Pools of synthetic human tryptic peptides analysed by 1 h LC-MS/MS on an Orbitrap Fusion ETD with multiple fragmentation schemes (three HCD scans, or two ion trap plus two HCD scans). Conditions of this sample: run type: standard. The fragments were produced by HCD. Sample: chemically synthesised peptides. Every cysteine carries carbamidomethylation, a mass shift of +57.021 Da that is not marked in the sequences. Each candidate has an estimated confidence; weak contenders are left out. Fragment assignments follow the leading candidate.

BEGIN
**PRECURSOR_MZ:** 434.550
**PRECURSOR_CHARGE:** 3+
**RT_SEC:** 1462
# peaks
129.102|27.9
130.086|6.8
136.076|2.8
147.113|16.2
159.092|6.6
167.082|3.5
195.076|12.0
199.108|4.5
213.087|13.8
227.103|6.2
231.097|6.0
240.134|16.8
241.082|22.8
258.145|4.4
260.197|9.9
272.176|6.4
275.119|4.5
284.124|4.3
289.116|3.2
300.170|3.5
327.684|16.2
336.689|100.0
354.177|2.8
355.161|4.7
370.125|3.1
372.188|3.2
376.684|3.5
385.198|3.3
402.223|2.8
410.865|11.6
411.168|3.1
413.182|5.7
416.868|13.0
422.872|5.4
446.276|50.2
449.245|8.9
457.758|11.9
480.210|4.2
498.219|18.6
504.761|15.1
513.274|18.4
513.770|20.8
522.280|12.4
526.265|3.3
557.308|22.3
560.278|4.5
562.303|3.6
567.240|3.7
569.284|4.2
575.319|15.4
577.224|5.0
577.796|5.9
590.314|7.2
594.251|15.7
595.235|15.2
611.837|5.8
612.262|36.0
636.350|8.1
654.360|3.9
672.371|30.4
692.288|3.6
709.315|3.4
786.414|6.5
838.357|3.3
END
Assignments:
ion	m/z
y1 +K	147.113
y2 +L	260.197
y3 +W	446.276
y4 +E	575.319
y5 +P	672.371
y5 2+	336.689
y6 +N	786.414
y7 2+ +K	457.758
y8 2+ +E	522.280
y1-H2O	129.102
y1-NH3	130.086
y4-H2O	557.308
y5-H2O	654.360
y5-H2O 2+	327.684
y6-NH3 2+	385.198
y7-NH3 2+	449.245
y8-H2O 2+	513.274
y8-NH3 2+	513.770
y9-H2O 2+	577.796
b2-H2O	241.082
b3-H2O	370.125
b4-H2O	498.219
b5-H2O	612.262
b6-H2O	709.315
b6-H2O 2+	355.161
b7-H2O	838.357
a2	231.097
internal PE-CO	199.108
internal PE	227.103
internal EK-H2O	240.134
internal EK	258.145
internal WL-CO	272.176
internal WL	300.170
internal EKN-H2O	354.177
internal EKN	372.188
internal PEW	413.182
internal PEWL	526.265
imm(W)	159.092
Matches:
  EEEKNPEWLK | 0.99
Mods: none
Calculated mass: 1300.6299 Da
Bond coverage: 8 of 9